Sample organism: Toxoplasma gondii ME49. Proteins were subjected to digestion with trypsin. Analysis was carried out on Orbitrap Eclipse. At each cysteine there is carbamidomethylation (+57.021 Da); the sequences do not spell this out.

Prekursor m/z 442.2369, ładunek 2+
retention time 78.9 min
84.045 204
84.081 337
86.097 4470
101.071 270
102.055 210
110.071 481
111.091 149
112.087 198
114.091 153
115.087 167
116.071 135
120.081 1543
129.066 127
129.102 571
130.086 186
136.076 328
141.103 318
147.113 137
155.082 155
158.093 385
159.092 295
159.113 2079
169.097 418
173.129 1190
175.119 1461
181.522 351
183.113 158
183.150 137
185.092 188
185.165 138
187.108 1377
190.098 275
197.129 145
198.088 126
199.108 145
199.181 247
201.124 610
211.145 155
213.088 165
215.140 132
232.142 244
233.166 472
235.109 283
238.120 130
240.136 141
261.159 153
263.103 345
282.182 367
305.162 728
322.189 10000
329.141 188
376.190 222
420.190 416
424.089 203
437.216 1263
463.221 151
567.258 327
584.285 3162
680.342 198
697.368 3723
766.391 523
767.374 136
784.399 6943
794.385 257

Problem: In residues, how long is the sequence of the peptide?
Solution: It contains 7 residues.

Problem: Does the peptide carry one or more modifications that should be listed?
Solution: None to report.

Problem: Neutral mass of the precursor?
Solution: The value is 882.459 Da, the product of (m/z − 1.00728) and 2.

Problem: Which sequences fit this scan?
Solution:
  VSLFDFR (prob. 0.99)

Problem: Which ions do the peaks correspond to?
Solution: immonium L/I at 86.097; immonium R-NH3 at 112.087; immonium F at 120.081; y1-NH3 at 158.093; a2 at 159.113; b2-H2O at 169.097; internal-SL-CO at 173.129; y1 at 175.119; internal-SL-H2O at 183.113; b2 at 187.108; internal-SL at 201.124; internal-LF-CO at 233.166; internal-FD-CO at 235.109; internal-LF at 261.159; internal-FD at 263.103; b3-H2O at 282.182; y2-NH3 at 305.162; y2 at 322.189; internal-LFD at 376.190; y3-NH3 at 420.190; y3 at 437.216; internal-SLFD at 463.221; y4-NH3 at 567.258; y4 at 584.285; y5-NH3 at 680.342; y5 at 697.368; y6-H2O at 766.391; y6-NH3 at 767.374; y6 at 784.399

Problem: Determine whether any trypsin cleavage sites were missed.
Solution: No site was missed.

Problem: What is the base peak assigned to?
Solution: m/z 322.189 represents y2, namely the last 2 residues (FR), charge 1+.